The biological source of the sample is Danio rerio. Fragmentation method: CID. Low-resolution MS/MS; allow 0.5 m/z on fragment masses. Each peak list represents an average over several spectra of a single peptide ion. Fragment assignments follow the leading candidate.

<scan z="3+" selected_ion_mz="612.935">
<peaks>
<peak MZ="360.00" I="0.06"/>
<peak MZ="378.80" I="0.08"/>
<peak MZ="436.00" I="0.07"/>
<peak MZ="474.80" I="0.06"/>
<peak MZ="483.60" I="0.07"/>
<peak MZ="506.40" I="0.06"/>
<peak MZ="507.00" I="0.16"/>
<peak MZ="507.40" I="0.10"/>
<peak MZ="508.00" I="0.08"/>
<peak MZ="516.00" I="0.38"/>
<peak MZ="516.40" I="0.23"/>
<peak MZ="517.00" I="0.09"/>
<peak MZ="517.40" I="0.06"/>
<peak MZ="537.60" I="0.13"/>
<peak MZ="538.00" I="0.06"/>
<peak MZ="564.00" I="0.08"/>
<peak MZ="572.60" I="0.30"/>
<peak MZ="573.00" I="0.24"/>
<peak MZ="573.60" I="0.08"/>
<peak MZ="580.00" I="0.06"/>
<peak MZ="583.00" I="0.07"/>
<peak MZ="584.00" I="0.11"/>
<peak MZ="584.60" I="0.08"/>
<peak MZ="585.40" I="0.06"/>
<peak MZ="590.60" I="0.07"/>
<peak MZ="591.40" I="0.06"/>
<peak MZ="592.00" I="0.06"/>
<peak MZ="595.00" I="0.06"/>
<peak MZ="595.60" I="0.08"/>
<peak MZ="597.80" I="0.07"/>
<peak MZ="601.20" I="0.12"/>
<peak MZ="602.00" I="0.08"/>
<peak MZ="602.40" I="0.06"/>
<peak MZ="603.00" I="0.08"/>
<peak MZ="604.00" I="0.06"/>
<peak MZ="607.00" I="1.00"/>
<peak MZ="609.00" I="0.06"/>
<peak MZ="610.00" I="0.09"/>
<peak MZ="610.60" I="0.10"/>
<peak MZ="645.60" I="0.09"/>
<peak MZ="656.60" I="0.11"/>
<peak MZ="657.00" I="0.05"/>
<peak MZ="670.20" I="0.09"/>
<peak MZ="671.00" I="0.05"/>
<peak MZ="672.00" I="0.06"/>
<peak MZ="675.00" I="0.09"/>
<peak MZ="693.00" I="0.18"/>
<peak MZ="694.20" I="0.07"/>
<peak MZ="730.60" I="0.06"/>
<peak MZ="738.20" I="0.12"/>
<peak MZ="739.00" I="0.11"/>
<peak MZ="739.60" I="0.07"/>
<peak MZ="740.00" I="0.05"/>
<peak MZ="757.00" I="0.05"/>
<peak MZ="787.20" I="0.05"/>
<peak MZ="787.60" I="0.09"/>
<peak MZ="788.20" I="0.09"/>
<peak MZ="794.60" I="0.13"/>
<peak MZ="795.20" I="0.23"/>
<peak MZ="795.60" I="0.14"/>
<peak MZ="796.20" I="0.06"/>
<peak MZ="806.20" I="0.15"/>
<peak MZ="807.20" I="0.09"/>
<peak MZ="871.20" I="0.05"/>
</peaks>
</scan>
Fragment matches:
* 507.00 = y4
* 670.20 = y5
* 871.20 = y7
* 436.00 = y7++
* 516.00 = y8++
* 572.60 = y9++
* 794.60 = y13++
* 580.00 = b5
* 693.00 = b6
* 806.20 = b7
* 584.00 = b10++
* 607.00 = parent-H2O+++
* 807.20 = b7 13C
Top candidate: FTESDIIC[Carbamidomethyl]NSYM[Oxidation]ANR, confident
Modified residues: carbamidomethylation on C8 and oxidation on M12 | Chemical formula: C76H117N21O28S2 | Bonds covered: 7 of 14 | Order not shown by the fragments: F1-T2, E3-D5, N9-S10, M12-R15